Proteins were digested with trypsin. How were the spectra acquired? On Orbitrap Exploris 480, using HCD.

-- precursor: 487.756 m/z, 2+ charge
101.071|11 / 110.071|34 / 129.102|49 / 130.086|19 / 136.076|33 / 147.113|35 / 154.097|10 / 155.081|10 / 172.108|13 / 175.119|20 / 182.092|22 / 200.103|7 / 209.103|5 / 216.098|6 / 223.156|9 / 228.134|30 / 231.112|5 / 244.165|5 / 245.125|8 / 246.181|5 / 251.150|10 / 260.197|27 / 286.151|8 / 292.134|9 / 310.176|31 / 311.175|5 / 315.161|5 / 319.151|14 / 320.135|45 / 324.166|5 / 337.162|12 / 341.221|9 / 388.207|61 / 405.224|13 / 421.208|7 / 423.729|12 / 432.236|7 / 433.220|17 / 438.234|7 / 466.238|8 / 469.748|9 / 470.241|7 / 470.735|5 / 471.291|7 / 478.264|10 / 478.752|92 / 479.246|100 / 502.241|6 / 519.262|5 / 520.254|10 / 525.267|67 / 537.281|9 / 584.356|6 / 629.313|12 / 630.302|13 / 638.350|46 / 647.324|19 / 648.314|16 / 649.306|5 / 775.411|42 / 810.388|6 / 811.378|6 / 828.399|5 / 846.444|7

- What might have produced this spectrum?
  * QAHISQYK 99%

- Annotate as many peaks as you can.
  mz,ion
479.246,parent-17^2
478.752,parent-18^2
525.267,y4
388.207,y6^2
129.102,y1-18
638.350,y5
320.135,b3-17
775.411,y6
147.113,y1
110.071,imm. H
136.076,imm. Y
310.176,y2
182.092,b2-18
130.086,y1-17
647.324,b6-18
433.220,b4-17
648.314,b6-17
319.151,b3-18
172.108,a2
423.729,y7^2
337.162,b3
101.071,a1
520.254,b5-17
251.150,internal HI
537.281,b5
223.156,internal HI-28
466.238,internal HISQ
200.103,b2
846.444,y7
432.236,b4-18
421.208,y3-17
438.234,y3
811.378,b7-17
810.388,b7-18
216.098,internal SQ
519.262,b5-18
828.399,b7
324.166,b6-18^2
209.103,internal AH

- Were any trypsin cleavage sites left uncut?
  Missed cleavages: none.